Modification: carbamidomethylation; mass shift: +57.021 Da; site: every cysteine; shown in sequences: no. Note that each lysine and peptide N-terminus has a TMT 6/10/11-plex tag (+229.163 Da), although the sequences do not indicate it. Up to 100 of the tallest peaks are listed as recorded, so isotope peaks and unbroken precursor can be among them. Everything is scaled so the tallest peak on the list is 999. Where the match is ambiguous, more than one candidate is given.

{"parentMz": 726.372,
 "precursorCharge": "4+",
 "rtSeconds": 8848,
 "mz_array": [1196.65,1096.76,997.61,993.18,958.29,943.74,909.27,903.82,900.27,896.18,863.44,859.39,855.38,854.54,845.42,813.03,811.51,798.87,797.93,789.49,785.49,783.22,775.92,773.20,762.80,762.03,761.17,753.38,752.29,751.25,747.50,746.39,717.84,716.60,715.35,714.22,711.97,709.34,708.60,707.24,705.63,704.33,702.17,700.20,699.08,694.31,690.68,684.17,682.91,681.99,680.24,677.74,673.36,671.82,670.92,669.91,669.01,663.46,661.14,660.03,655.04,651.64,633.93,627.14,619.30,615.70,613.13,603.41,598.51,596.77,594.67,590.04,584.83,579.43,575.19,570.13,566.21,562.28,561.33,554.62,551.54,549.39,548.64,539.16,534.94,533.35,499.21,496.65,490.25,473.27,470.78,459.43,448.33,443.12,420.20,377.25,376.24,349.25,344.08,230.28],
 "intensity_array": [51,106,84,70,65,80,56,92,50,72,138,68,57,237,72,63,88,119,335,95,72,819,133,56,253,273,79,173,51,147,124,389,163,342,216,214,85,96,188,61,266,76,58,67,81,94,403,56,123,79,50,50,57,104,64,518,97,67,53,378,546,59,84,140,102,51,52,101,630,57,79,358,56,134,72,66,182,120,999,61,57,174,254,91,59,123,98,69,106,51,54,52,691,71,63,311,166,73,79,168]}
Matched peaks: y1 376.24, y2 566.21, y3 694.31, y4 751.25, y7++ 561.33, y8++ 590.04, y9++ 669.91, y10++ 705.63, y12++ 797.93, y13++ 854.54, y14++ 903.82, b7 997.61, b9++ 598.51, b10++ 655.04, b11++ 690.68, b13++ 783.22, a3 579.43, y4 M+1 752.29
Assignment: EFTEFGGVVLANACGPCIGQW(+3.99)K
Conf.: very likely
Other possibilities: -
Modifications: oxidation to kynurenine on W21
Chemical formula: C124[13C]8H202N30[15N]2O37S2
Theoretical neutral mass: 2901.4559 Da
Backbone bonds with an ion: 13 of 21
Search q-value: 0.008
Observed mass: 2901.459 Da
Order taken from the database: E1-G7, P16-I18

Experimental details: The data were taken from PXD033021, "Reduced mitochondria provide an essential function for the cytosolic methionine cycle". Sample: Paratrimastix pyriformis. Sample details: material: cells; tmt channels: differential centrifugation subcellular fractions (LOPIT). The proteins underwent trypsin digestion. Instrument: Orbitrap Fusion (fragmentation by CID). MS2 resolution: low (0.5 m/z tolerance).